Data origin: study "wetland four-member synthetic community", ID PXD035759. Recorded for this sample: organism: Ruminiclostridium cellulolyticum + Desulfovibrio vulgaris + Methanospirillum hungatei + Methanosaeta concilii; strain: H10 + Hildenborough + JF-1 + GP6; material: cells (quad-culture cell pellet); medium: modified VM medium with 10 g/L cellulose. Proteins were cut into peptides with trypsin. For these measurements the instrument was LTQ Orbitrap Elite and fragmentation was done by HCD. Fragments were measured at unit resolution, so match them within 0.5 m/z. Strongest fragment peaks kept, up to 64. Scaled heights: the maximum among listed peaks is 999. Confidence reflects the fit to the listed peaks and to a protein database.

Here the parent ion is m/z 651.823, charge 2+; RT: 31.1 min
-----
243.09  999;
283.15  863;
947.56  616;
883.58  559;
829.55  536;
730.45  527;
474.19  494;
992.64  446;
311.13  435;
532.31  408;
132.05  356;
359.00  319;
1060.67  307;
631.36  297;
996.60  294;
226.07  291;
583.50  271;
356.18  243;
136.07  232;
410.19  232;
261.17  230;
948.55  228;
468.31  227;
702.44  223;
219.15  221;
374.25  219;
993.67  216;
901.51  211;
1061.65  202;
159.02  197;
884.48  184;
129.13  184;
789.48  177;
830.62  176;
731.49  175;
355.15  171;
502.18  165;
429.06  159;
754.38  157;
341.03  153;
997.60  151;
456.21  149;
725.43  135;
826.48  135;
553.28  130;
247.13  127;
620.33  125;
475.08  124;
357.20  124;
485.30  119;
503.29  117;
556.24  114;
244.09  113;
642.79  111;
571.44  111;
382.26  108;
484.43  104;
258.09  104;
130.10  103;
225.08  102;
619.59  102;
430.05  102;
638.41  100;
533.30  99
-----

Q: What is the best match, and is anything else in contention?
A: M[+15.9949]YYVVEQLGGK
Chance of being right: 0.99
Runners-up: n/a

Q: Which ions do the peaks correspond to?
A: 129.13 -> y1-H2O | 136.07 -> imm. Y | 243.09 -> y3-H2O | 261.17 -> y3 | 283.15 -> a2 | 311.13 -> b2 | 374.25 -> y4 | 456.21 -> b3-H2O | 474.19 -> b3 | 475.08 -> b3 isotope | 485.30 -> y5-NH3 | 502.18 -> y5 | 631.36 -> y6 | 642.79 -> p-H2O^2 | 730.45 -> y7 | 731.49 -> y7 isotope | 829.55 -> y8 | 830.62 -> y8 isotope | 992.64 -> y9 | 993.67 -> y9 isotope

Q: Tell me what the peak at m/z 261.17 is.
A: Assignment for m/z 261.17: y3, i.e. the last 3 residues (GGK), charge 1+.

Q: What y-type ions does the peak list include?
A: y3, y4, y5, y6, y7, y8 and y9.

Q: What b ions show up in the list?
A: b2 and b3.